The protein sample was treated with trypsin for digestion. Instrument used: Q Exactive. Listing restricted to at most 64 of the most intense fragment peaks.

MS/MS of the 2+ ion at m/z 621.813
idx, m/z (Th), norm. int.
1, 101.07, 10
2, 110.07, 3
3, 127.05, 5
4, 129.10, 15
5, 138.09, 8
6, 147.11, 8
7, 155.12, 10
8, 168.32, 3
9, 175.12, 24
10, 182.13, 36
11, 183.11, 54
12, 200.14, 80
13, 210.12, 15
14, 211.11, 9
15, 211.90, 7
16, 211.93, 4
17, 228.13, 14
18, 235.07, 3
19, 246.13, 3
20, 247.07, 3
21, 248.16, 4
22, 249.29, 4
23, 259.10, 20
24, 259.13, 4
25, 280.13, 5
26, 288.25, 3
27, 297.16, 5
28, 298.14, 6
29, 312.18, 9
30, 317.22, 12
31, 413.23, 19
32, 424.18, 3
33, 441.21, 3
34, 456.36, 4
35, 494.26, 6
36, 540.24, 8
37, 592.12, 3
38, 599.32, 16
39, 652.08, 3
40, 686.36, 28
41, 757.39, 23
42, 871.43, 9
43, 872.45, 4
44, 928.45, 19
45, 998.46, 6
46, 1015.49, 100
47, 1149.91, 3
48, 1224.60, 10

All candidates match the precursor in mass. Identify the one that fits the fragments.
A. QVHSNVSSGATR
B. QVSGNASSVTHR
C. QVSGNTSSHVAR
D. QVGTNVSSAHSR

It's B: QVSGNASSVTHR.

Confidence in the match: confident
Ions assigned: 101.07 -> a1, 110.07 -> imm. H, 175.12 -> y1, 200.14 -> a2, 210.12 -> b2-H2O, 211.11 -> b2-NH3, 228.13 -> b2, 259.10 -> internal-SGN, 297.16 -> b3-H2O, 298.14 -> b3-NH3, 312.18 -> y2, 413.23 -> y3, 540.24 -> b6-NH3, 599.32 -> y5, 686.36 -> y6, 757.39 -> y7, 871.43 -> y8, 928.45 -> y9, 998.46 -> y10-NH3, 1015.49 -> y10